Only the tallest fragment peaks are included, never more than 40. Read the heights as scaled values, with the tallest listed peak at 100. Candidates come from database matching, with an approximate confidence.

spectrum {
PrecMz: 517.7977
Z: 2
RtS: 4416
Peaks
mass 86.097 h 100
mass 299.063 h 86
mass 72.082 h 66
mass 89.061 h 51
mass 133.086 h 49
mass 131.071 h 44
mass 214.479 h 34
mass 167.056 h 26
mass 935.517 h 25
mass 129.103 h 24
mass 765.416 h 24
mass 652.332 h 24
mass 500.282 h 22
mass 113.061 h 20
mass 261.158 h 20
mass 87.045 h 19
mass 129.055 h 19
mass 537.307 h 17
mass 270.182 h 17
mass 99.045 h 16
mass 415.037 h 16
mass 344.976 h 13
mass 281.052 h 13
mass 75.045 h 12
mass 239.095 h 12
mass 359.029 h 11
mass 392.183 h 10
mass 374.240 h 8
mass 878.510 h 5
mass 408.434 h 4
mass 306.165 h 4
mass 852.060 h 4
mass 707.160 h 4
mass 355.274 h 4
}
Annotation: 261.158 (y2), 374.240 (y3), 537.307 (y4), 652.332 (y5), 765.416 (y6), 878.510 (y7), 935.517 (y8), 270.182 (b3), 129.103 (a2), 392.183 (LDY internal), 72.082 (V immonium), 86.097 (L/I immonium)
Suggested sequence: VGLLDYLNK (near certain, 99%)
Elemental formula: C48H79N11O14; Backbone bonds with an ion: 7 of 8; Measured neutral mass: 1033.581 Da

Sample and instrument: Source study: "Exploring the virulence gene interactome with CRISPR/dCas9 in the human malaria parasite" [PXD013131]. Biological source: Plasmodium falciparum 3D7. Sample conditions: strain: 3D7. Proteins were cut into peptides with trypsin. Tandem mass spectra were obtained on Q Exactive HF-X by means of HCD fragmentation.